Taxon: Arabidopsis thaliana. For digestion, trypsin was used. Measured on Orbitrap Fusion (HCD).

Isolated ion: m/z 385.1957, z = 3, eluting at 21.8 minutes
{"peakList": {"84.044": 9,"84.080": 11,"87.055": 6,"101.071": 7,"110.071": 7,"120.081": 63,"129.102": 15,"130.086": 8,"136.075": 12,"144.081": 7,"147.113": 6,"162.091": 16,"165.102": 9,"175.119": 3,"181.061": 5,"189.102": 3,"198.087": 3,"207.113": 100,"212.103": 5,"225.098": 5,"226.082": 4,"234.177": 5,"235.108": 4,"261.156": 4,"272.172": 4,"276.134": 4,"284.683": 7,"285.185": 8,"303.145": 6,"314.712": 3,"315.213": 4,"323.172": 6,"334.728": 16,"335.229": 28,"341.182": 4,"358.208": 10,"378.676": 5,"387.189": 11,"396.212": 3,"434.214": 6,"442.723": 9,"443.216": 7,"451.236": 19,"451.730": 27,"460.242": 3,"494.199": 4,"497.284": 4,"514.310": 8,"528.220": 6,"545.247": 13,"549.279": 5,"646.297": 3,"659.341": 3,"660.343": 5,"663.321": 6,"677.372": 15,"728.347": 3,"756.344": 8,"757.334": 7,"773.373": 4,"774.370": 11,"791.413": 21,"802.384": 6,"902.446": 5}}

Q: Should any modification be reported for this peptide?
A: No reportable modification.

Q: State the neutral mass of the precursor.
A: Result 1152.565 Da; calc: (m/z − 1.00728) × 3.

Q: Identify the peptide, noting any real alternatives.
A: SFQNYRPNK - almost certain

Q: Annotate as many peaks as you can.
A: 84.044 (immonium Q-NH3), 84.080 (immonium K-NH3), 87.055 (immonium N), 101.071 (immonium Q), 120.081 (immonium F), 129.102 (y1-H2O), 130.086 (y1-NH3), 136.075 (immonium Y), 147.113 (y1), 207.113 (a2), 212.103 (internal-PN), 235.108 (b2), 261.156 (y2), 276.134 (internal-FQ), 341.182 (y3-NH3), 358.208 (y3), 396.212 (y6 2+), 434.214 (internal-NYR), 451.730 (y7-NH3 2+), 460.242 (y7 2+), 497.284 (y4-NH3), 514.310 (y4), 660.343 (y5-NH3), 677.372 (y5), 791.413 (y6), 902.446 (y7-NH3)

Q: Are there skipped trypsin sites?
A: No, none.